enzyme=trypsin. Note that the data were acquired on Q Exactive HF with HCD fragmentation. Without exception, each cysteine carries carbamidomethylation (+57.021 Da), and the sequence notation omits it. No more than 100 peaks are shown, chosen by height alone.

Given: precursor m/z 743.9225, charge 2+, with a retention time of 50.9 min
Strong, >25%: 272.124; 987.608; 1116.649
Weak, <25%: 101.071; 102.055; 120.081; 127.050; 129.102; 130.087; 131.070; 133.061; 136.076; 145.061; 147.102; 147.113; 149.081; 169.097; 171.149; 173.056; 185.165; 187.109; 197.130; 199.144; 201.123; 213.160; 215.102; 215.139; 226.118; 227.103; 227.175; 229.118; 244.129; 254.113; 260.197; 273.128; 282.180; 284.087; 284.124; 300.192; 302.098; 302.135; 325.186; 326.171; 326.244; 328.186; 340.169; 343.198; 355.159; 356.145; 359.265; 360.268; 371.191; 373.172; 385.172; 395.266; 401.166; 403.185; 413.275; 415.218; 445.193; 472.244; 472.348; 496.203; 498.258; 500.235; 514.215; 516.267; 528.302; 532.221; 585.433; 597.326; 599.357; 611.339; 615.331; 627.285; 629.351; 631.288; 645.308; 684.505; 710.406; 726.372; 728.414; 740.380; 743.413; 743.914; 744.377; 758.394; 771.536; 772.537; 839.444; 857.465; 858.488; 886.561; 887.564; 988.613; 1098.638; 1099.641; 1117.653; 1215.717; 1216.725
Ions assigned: y1 +K (147.113), y2 +L (260.197), y3 +V (359.265), y4 +I (472.348), y5 +L (585.433), y6 +V (684.505), y7 +S (771.536), y8 +D (886.561), y9 +T (987.608), y10 +E (1116.649), y11 +V (1215.717), b2 +GD (173.056), b3 +V (272.124), b4 +V (371.191), b5 +E (500.235), y1-H2O (129.102), y1-NH3 (130.087), y10-H2O (1098.638), y11-H2O++ (599.357), b3-H2O (254.113), a2 (145.061), a3 (244.129), a4 (343.198), SV-H2O internal (169.097), VV-CO internal (171.149), VL-CO internal (185.165), SV internal (187.109), VV internal (199.144), VE-CO internal (201.123), VL internal (213.160), DV internal (215.102), LI internal (227.175), VE internal (229.118), SVL-H2O internal (282.180), DSV-H2O internal (284.124), SVL internal (300.192), DSV internal (302.135), VLI internal (326.244), VVE internal (328.186), TDSV internal (403.185), SVLI internal (413.275), DSVL internal (415.218), VETD internal (445.193), immonium E (102.055), b3 isotope (273.128), y3 isotope (360.268), y7 isotope (772.537), y8 isotope (887.564), y9 isotope (988.613), y10-H2O isotope (1099.641), y10 isotope (1117.653), y11 isotope (1216.725)
Proposed peptide: GDVVETDSVLIVLK, 99%
Theoretical neutral mass: 1485.8290 Da
Mass error: +1.0 ppm
Explained intensity: 73%
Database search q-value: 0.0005
Residues whose order the peaks leave open: G1-D2